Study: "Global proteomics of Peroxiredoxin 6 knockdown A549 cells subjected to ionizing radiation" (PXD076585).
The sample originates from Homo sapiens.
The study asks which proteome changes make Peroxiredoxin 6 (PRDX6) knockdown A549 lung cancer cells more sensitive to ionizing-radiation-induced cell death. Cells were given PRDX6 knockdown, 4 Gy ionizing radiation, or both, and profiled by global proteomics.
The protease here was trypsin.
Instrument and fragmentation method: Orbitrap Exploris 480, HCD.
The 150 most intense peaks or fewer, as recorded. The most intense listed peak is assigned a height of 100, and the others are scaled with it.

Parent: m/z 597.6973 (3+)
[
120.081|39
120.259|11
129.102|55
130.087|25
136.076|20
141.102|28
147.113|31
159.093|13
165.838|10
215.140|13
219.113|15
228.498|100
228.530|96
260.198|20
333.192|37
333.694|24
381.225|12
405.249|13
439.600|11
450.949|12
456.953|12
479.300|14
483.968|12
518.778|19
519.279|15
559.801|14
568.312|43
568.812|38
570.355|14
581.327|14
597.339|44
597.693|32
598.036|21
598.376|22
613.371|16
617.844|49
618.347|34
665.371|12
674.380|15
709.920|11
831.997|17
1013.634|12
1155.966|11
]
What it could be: {"KALTGH[Carbamidomethyl]LEEVVLALLK": "likely, 65%"}
Observed mass: 1790.070 Da
Explained peaks:
129.102	y(1)-H2O
130.087	y(1)-NH3
147.113	y(1)
260.198	y(2)
333.192	b(6)++
333.694	b(6)++ 13C
381.225	b(7)-NH3++
518.778	b(9)++
519.279	b(9)++ 13C
559.801	b(10)-NH3++
568.312	b(10)++
568.812	b(10)++ 13C
617.844	b(11)++
618.347	b(11)++ 13C
665.371	b(6)
674.380	b(12)++
831.997	y(15)++
1013.634	y(9)